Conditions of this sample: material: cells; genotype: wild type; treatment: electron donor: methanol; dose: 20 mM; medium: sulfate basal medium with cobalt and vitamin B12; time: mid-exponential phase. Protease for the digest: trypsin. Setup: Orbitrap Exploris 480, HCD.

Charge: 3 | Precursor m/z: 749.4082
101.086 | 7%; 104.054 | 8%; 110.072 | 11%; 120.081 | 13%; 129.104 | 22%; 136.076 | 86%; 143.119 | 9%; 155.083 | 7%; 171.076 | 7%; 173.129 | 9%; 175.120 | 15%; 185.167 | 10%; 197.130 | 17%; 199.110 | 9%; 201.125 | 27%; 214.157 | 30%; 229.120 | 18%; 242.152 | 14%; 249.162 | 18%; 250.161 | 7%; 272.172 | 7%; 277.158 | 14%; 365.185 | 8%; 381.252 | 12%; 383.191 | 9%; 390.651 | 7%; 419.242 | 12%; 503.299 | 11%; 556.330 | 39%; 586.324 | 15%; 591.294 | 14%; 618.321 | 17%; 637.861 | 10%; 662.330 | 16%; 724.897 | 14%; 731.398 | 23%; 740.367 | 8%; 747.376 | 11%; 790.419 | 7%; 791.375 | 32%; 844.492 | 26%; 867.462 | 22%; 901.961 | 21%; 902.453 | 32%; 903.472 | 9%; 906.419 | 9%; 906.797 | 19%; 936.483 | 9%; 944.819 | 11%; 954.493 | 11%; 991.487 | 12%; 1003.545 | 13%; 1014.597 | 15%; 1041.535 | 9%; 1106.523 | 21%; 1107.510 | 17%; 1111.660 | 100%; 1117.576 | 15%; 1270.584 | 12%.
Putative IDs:
1) QLASLGIDSSYPGIILDEAKR [0.99]
Modified residues: none; Theoretical neutral mass: 2245.1954 Da; Share of listed intensity explained: 51%; Cleavages seen: 11 of 20; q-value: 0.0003; Neutral mass: 2245.203 Da; Order taken from the database: Q1-L2, A3-L5, G6-D8, G13-I14, E18-K20
Identified fragments: 175.120 is y1, 503.299 is y4, 618.321 is y5, 731.398 is y6, 844.492 is y7, 1014.597 is y9, 1111.660 is y10, 556.330 is y10(2+), 637.861 is y11(2+), 724.897 is y13(2+), 867.462 is y16(2+), 242.152 is b2, 383.191 is b4-NH3, 954.493 is b10-H2O, 1117.576 is b11-H2O, 214.157 is a2, 155.083 is int. PG, 173.129 is int. SL-CO, 201.125 is int. SL, 381.252 is int. PGII, 136.076 is Y immonium
Probably co-isolated: DLYDSIEAGDFPR (2+), giving 229.120 is b2, 272.172 is y2, 419.242 is y3, 591.294 is y5, 662.330 is y6, 791.375 is y7, 991.487 is y9, 1106.523 is y10